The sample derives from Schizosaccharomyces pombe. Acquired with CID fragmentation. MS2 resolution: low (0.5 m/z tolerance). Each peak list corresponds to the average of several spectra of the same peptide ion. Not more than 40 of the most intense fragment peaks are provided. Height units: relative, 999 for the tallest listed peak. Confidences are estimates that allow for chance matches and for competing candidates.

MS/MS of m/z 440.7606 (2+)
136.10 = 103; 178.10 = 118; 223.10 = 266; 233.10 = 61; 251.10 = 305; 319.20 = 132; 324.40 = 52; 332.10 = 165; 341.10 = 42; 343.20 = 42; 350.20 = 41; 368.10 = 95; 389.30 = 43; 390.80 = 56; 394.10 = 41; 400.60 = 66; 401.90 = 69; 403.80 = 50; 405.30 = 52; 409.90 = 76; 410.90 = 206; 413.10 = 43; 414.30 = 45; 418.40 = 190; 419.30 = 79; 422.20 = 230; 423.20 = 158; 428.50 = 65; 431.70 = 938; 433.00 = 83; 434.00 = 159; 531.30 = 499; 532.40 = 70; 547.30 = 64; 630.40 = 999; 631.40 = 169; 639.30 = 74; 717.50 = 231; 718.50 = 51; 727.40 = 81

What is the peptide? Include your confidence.
1. YSVLVTAK	0.99

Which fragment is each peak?
319.20 = y3, 418.40 = y4, 531.30 = y5, 630.40 = y6, 717.50 = y7, 251.10 = b2, 350.20 = b3, 233.10 = b2-H2O, 332.10 = b3-H2O, 223.10 = a2, 431.70 = prec-H2O++, 532.40 = y5 isotope, 631.40 = y6 isotope, 718.50 = y7 isotope

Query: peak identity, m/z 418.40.
What appears at m/z 418.40 is y4, namely the last 4 residues (VTAK), charge 1+.